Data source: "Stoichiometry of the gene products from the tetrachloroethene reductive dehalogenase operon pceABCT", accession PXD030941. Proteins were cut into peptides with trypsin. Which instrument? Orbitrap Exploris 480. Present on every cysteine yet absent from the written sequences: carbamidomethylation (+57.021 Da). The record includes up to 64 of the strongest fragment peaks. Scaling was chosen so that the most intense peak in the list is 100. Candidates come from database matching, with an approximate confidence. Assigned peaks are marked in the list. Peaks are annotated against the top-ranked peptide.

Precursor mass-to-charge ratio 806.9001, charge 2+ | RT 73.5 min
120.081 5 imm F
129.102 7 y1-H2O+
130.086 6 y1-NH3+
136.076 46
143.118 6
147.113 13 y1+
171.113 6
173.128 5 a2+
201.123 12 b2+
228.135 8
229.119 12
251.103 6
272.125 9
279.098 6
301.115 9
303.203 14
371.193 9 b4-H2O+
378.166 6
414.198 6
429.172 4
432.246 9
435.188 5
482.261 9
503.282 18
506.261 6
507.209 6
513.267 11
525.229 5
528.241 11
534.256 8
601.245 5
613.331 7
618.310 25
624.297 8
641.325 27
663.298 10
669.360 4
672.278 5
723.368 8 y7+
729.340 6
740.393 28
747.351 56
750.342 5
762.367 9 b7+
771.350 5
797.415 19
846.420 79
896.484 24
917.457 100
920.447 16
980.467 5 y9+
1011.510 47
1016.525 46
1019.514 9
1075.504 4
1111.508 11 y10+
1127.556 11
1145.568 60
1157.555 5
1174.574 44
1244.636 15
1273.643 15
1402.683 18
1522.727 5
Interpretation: SISTIMEQAAEAFSK
How sure: 45%
Alternatives: SLSTIMEQAAEAFSK 45%
Measured neutral mass: 1611.786 Da
Apparently also in the isolation window: VQDGQIVGVDYVEVAVEDAEGVK (3+, m/z 806.74): b2+ 228.135, y3+ 303.203, y4+ 432.246, y5+ 503.282, b5+ 528.241, y6+ 618.310, b6+ 641.325, b7+ 740.393, y7+ 747.351, b8+ 797.415, y8+ 846.420, b9+ 896.484, y9+ 917.457, b10+ 1011.510, y10+ 1016.525, y11+ 1145.568, b11+ 1174.574, y12+ 1244.636, b12+ 1273.643, b13+ 1402.683, y14+ 1522.727